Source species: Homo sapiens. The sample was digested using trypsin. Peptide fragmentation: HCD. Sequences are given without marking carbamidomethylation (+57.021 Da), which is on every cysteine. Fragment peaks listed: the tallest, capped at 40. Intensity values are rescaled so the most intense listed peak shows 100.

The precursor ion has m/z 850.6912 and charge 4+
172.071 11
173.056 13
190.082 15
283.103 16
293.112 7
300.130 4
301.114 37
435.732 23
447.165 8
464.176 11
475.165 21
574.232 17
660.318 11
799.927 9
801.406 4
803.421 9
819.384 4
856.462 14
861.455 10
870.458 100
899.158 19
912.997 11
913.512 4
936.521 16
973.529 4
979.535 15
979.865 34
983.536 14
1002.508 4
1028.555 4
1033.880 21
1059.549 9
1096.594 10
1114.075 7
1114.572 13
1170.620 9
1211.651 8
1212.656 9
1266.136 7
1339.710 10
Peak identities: 660.32 is y5, 870.46 is y7 +PI, 435.73 is y7++, 983.54 is y8 +I, 1211.65 is y10 +DI, 1339.71 is y11 +Q, 1114.08 is y18++, 1170.62 is y19++ +L, 936.52 is y23+++, 979.54 is y24+++ +E, 1033.88 is y25+++ +Y, 173.06 is b2 +N[Deamidated]G, 301.11 is b3 +Q, 464.18 is b4 +Y, 819.38 is b7 +ELI, 283.10 is b3-H2O, 293.11 is internal YE, 979.87 is y24+++ isotope, 1114.57 is y18++ isotope, 1212.66 is y10 isotope
Interpretation: N[Deamidated]GQYELIIQLHEKEQHVQDIIPINSHFR (moderate, 80%); alternatively NGQ[Deamidated]YELIIQLHEKEQHVQDIIPINSHFR (very low, 5%)
From protein: Inositol polyphosphate 5-phosphatase OCRL (OCRL, Q01968); Location: 36-63; Species: Homo sapiens; Neutral mass: 3398.736 Da